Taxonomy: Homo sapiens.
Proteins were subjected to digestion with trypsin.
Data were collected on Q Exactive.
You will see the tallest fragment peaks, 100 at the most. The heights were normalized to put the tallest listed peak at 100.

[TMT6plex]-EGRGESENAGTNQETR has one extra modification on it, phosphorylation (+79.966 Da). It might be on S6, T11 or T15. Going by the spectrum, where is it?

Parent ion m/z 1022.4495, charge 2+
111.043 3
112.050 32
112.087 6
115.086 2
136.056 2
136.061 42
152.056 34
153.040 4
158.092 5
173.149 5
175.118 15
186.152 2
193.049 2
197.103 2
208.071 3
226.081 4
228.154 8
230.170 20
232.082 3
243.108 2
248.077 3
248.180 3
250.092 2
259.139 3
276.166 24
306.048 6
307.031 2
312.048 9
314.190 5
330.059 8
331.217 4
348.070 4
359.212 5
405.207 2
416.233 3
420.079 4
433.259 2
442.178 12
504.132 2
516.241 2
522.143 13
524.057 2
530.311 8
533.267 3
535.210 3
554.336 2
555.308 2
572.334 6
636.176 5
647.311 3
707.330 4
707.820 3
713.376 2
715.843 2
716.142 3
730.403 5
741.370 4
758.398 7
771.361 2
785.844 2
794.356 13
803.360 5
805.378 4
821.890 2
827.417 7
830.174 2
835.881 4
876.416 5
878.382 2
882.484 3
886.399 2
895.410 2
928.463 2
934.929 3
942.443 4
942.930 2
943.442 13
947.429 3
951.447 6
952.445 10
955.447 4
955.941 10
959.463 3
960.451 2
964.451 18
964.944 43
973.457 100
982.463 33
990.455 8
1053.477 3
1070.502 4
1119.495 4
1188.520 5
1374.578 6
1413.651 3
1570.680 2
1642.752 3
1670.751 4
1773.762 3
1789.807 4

The modification is located at S6, i.e. [TMT6plex]-EGRGES[Phospho]ENAGTNQETR. With the modification on S6 there is a fit to y8 at 876.416, y9 at 990.455 and y10 at 1119.495; with it on T11 there is not. Placement on S6 fits y2 at 276.166, y8 at 876.416 and y9 at 990.455; placement on T15 does not.

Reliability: very strong
Fragment matches:
Imm-R-NH3	112.087
y1-NH3	158.092
y1	175.118
tag ion	230.170
int NAG	243.108
y2-NH3	259.139
y2	276.166
a1	331.217
b1	359.212
y3	405.207
b2	416.233
y4-NH3	516.241
y4	533.267
b3-NH3	555.308
b3	572.334
y5	647.311
b12-H3PO4²⁺	707.330
a5	730.403
b5-NH3	741.370
b5	758.398
b13-H3PO4²⁺	771.361
y15-H3PO4²⁺	794.356
y7	805.378
b6-H3PO4	827.417
b14-H3PO4²⁺	835.881
y8	876.416
b15-H3PO4²⁺	886.399
p-H3PO4²⁺	973.457
y9	990.455
b8-H3PO4	1070.502
y10	1119.495
y11-H3PO4	1188.520
y13-H3PO4	1374.578
b12-H3PO4	1413.651
b14-H3PO4	1670.751